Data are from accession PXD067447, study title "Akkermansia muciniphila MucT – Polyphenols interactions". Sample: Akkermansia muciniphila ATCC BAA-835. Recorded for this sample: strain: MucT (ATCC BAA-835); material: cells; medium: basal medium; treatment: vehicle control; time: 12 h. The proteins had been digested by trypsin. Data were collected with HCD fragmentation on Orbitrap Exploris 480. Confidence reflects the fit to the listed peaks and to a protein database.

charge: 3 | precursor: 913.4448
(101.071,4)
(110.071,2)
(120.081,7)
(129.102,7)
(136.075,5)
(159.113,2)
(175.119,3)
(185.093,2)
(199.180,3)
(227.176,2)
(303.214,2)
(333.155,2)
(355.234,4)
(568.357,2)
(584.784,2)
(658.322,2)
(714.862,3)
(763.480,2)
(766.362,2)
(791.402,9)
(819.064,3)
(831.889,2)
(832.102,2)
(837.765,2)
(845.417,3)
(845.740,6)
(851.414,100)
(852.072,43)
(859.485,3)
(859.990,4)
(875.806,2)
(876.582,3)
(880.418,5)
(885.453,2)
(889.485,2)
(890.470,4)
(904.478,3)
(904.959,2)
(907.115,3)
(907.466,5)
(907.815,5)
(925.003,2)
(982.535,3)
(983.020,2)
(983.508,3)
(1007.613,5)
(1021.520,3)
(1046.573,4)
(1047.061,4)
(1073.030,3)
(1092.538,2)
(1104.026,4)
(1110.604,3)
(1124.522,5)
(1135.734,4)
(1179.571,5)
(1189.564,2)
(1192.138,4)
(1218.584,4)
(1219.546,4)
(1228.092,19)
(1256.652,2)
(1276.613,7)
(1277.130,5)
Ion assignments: 175.12 y(1) +R; 303.21 y(2) +K; 791.40 y(7); 890.47 y(8) +V; 1021.52 y(9) +M; 1124.52 y(10) +C; 1092.54 y(19)++; 1179.57 y(21)++ +SS; 1228.09 y(22)++ +P; 819.06 y(22)+++; 1276.61 y(23)++ +P; 851.41 y(23)+++; 1218.58 b(23)++; 159.11 a(2); 101.07 imm. Q; 120.08 imm. F
Match: VSPPSSTADRVEQFLCMVGSQSEKR, probability 0.90
Modifications: none; Formula: C114H188N34O40S2; Calculated mass: 2737.3163 Da; Mass error: -1.4 ppm; Explained intensity: 48%; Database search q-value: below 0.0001; Protein match: DEAD-box ATP-dependent RNA helicase RhpA (Amuc_0015, B2UL73); Location: 212-236; Precursor neutral mass: 2737.313 Da
Likely co-fragmented peptide: LLQYQKDMPEENIKMLYKLLAR [z=3] - 227.18 b(2); 355.23 b(3); 763.48 y(6); 889.49 b(7); 1007.61 y(8)